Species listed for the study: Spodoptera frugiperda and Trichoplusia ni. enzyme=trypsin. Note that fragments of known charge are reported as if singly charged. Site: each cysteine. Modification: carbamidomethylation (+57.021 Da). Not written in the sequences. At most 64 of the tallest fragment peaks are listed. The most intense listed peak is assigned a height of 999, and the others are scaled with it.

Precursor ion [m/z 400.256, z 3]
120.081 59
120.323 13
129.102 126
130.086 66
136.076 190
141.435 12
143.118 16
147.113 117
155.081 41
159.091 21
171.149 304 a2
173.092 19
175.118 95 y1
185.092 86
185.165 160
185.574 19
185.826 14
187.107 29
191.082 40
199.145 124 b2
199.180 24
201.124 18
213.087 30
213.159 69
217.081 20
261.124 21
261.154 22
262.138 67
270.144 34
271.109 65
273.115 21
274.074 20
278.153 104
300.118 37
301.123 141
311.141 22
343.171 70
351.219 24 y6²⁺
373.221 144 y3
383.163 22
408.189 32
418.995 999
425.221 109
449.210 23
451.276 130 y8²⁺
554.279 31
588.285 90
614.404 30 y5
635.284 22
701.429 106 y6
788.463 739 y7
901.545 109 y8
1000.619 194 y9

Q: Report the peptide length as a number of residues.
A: 11 residues long.

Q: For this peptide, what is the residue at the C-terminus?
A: Arginine (R).

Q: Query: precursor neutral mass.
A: That works out to 1197.746 Da: (m/z − 1.00728) × 3.

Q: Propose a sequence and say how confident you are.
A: VVVISSIKPTR [99%]

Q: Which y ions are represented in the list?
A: y1, y3, y5, y6, y7, y8 and y9.

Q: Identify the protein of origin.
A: Serine/threonine-protein kinase PRP4 homolog (LOC113508107, A0A7E5X158, Trichoplusia ni), residues 817 to 827.